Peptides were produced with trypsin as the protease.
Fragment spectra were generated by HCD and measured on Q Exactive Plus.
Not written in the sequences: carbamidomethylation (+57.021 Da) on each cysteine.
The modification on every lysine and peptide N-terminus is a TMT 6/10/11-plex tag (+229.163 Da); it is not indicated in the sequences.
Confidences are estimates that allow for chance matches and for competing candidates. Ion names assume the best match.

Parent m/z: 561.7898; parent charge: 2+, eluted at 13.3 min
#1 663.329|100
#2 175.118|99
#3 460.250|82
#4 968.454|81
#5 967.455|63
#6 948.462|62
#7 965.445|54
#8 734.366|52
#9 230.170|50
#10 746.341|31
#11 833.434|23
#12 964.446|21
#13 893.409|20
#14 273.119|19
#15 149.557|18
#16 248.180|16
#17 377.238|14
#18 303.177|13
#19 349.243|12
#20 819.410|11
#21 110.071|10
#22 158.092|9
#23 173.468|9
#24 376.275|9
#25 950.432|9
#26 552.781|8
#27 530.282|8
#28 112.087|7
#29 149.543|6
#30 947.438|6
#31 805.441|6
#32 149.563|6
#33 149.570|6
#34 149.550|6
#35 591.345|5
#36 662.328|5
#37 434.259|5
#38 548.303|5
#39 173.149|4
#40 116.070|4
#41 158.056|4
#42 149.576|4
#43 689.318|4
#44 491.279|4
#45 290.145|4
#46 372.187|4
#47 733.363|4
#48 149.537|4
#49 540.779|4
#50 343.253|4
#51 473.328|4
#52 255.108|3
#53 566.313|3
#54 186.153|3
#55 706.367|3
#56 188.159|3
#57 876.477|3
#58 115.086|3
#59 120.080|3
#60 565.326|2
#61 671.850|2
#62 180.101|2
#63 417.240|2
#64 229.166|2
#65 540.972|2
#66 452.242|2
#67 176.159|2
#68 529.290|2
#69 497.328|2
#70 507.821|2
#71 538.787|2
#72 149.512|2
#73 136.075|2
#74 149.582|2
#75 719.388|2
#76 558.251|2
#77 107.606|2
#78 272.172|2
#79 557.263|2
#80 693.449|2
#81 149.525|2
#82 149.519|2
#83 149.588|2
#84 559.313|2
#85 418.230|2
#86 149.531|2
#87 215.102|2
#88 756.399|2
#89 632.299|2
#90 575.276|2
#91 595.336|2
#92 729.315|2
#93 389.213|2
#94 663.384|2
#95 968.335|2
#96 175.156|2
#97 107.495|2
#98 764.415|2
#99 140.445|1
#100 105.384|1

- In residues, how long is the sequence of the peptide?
  9 residues long.

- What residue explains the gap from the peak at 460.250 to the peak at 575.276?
  Delta = 115.026; match: aspartate (D) (residue mass 115.027).

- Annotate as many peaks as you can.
  175.118 is y1 +R | 290.145 is y2 +D | 389.213 is y3 +V | 460.250 is y4 +A | 575.276 is y5 +D | 632.299 is y6 +G | 689.318 is y7 +G | 746.341 is y8 +G | 377.238 is b1 +F | 434.259 is b2 +G | 491.279 is b3 +G | 548.303 is b4 +G | 663.329 is b5 +D | 734.366 is b6 +A | 833.434 is b7 +V | 948.462 is b8 +D | 158.092 is y1-17 | 273.119 is y2-17 | 372.187 is y3-17 | 557.263 is y5-18 | 558.251 is y5-17 | 729.315 is y8-17 | 349.243 is a1 | 706.367 is a6 | 805.441 is a7 | 552.781 is precursor-18^2 | 215.102 is VD internal | 112.087 is imm(R-17) | 120.080 is imm(F) | 230.170 is cleaved tag

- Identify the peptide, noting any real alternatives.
  FGGGDAVDR
Conf.: high, 99%

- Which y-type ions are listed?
  y1, y2, y3, y4, y5, y6, y7 and y8.

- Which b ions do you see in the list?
  b1, b2, b3, b4, b5, b6, b7 and b8.

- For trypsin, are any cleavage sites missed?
  It has none.